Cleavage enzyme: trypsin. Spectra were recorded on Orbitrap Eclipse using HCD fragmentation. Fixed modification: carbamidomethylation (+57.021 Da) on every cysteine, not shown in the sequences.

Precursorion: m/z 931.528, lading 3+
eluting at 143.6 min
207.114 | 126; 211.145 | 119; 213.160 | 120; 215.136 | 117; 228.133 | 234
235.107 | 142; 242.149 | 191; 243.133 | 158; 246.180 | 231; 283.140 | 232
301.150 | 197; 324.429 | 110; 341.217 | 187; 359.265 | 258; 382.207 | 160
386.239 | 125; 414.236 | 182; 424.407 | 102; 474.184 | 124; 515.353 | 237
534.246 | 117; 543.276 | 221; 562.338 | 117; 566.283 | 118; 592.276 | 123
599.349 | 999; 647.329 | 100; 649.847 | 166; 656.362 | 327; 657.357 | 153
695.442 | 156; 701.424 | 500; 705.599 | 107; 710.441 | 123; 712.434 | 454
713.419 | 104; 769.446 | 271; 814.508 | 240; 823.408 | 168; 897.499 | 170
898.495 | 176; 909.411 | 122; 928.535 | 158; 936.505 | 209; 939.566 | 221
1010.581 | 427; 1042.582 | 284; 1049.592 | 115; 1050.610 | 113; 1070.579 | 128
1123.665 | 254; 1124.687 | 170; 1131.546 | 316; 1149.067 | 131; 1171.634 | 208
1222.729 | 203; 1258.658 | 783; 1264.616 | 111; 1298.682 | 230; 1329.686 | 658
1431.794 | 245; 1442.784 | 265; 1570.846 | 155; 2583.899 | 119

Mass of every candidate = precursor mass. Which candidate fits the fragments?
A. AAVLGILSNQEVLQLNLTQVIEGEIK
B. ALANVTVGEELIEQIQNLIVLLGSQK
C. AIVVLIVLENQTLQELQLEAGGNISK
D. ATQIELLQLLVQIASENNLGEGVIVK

Which one? D, ATQIELLQLLVQIASENNLGEGVIVK. How many b and y ions does each candidate match? 1 for A, 0 for B, 1 for C and 21 for D.

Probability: 0.99
Explained peaks: 213.16: LV internal; 215.14: IE-CO internal; 228.13: VQ internal; 242.15: QI internal; 243.13: IE internal; 246.18: y2; 283.14: b3-H2O; 301.15: b3; 341.22: LVQ internal; 359.27: y3; 386.24: a4; 414.24: b4; 515.35: y5; 543.28: b5; 656.36: b6; 701.42: y7; 769.45: b7; 814.51: y8; 897.50: b8; 898.50: b8 M+1; 928.54: y9; 1010.58: b9; 1042.58: y10; 1123.67: b10; 1171.63: y11; 1222.73: b11; 1258.66: y12; 1329.69: y13; 1442.78: y14; 1570.85: y15